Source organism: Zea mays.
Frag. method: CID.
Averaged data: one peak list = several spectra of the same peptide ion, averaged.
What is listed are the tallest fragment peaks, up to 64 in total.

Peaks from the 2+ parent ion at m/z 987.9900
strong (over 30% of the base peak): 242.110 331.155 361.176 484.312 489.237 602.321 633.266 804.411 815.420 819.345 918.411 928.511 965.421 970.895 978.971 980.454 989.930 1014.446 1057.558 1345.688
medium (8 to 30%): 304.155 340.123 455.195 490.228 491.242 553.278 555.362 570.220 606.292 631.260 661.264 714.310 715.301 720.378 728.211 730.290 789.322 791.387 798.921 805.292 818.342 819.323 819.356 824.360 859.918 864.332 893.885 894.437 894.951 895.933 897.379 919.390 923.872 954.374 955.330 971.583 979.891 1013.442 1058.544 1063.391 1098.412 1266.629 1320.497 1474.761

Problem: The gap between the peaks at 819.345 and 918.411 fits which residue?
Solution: The distance between the peaks is 99.066, which fits the residue mass of valine (V), 99.068.

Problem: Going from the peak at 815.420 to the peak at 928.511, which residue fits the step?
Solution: Spacing 113.091 -> leucine or isoleucine (L/I), residue mass 113.084.

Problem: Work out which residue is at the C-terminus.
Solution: Arginine, written R.

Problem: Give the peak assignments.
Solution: 978.97 p-H2O++, 1057.56 y9, 918.41 b10, 928.51 y8, 815.42 y7, 602.32 y5, 819.35 b9, 361.18 y3, 489.24 y4, 331.16 b4, 242.11 b3-H2O, 631.26 b7, 304.16 y2, 715.30 b8-NH3, 1058.54 y9 isotope, 714.31 b8-H2O

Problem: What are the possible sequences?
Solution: STAADGQTSVEINVLQGER - very strong, 99%

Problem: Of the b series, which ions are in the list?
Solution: b4, b7, b9 and b10.